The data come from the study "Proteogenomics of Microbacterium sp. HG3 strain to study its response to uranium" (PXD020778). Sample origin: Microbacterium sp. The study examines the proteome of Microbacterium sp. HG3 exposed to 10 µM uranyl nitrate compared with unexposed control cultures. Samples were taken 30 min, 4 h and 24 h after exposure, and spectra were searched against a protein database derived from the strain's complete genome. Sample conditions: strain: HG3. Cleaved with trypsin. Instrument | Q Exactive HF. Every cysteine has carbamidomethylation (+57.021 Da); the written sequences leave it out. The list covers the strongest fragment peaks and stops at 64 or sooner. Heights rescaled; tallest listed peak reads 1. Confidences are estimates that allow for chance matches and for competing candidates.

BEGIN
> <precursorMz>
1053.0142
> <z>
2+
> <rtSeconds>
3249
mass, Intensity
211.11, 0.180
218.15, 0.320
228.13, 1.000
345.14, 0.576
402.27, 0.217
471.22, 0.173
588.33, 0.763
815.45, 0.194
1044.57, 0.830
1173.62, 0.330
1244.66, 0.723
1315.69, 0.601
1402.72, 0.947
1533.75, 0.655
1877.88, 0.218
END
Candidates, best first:
  VQTDQMSAAETQQVGEALAK | 99%
Precursor mass error: +1.5 ppm
Explained intensity: 98%
Cleavages seen: 11 of 19
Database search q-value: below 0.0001
Observed mass: 2104.014 Da
Order not shown by the fragments: V1-Q2, T3-Q5, T11-Q12, Q13-V14, G15-E16, A17-L18, A19-K20
What each peak is: 211.11 is b2-NH3; 218.15 is y2; 228.13 is b2; 345.14 is internal QTD; 402.27 is y4; 588.33 is y6; 815.45 is y8; 1044.57 is y10; 1173.62 is y11; 1244.66 is y12; 1315.69 is y13; 1402.72 is y14; 1533.75 is y15; 1877.88 is y18